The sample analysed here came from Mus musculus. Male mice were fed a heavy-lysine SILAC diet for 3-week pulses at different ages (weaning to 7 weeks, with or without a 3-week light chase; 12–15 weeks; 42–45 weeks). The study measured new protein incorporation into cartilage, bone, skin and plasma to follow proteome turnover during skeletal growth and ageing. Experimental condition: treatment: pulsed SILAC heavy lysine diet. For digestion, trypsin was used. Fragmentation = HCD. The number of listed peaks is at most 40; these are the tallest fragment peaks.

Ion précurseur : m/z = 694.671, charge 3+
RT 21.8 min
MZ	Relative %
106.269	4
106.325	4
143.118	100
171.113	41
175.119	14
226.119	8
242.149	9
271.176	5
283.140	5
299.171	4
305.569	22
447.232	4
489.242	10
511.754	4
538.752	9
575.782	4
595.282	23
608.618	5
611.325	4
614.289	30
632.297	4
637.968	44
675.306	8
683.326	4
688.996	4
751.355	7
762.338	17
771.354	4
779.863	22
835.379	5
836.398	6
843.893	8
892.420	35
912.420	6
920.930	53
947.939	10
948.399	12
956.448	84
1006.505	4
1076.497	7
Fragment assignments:
175.119 y1
489.242 y4
675.306 y6
762.338 y7
948.399 y9
1076.497 y10
538.752 y10++
751.355 y14++
779.863 y15++
843.893 y16++
892.420 y17++
920.930 y18++
614.289 y18+++
956.448 y19++
637.968 y19+++
171.113 b2
242.149 b3
299.171 b4
1006.505 b11
771.354 y15-NH3++
835.379 y16-NH3++
912.420 y18-NH3++
947.939 y19-NH3++
143.118 a2
271.176 a4
688.996 parent-NH3+++
226.119 internal PQ
283.140 internal GPQ
611.325 internal PRGDKG
Peptide: GIAGPQGPRGDKGESGEQGER
Est. probability: 0.99
Lower-ranked matches: none in contention
Calculated monoisotopic mass: 2080.9886 Da | Intensity explained: 88% | Bond coverage: 12 of 20 | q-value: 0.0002 | Protein match: Collagen alpha-1(II) chain (Col2a1, P28481) | Residues: 1107-1127 | Organism: Mus musculus | Neutral mass: 2080.991 Da